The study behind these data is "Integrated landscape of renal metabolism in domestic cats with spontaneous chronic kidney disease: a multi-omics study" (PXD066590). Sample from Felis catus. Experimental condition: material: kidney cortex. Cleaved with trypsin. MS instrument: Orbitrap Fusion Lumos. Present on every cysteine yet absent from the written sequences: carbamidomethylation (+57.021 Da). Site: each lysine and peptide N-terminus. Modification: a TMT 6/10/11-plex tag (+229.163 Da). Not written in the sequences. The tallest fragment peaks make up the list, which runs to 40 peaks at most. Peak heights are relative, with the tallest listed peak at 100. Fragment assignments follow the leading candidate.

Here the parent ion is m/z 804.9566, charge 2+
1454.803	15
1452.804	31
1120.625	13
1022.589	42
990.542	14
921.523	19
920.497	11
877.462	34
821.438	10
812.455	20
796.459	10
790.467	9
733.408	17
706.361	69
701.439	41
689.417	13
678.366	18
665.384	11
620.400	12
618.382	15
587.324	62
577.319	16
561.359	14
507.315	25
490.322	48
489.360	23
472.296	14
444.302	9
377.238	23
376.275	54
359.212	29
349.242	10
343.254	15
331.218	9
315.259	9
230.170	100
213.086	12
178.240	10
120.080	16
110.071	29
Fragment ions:
230.170,cleaved tag
587.324,b3
376.275,y1
1022.589,y7
359.212,b1
507.315,y2
812.455,y5
120.080,immonium F
472.296,b2
665.384,y4
331.218,a1
444.302,a2
Best match: EIDPIFGTMK
How sure: confident, 99%
Alternatives: none found
Mods: only the fixed ones
Matched intensity: 41%
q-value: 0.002
From protein: Glycosyl hydrolase family 13 catalytic domain-containing protein (SLC3A1, A0ABI7XXP2)
Observed mass: 1607.899 Da
Another precursor seems to contribute: LFQDSGAPDGTLNIIHGQHEAVNFICDHPDIK, 5+, precursor 804.21. Ions: y2 489.360, b2 490.322, b3 618.382, y4 701.439, b4 733.408, b6 877.462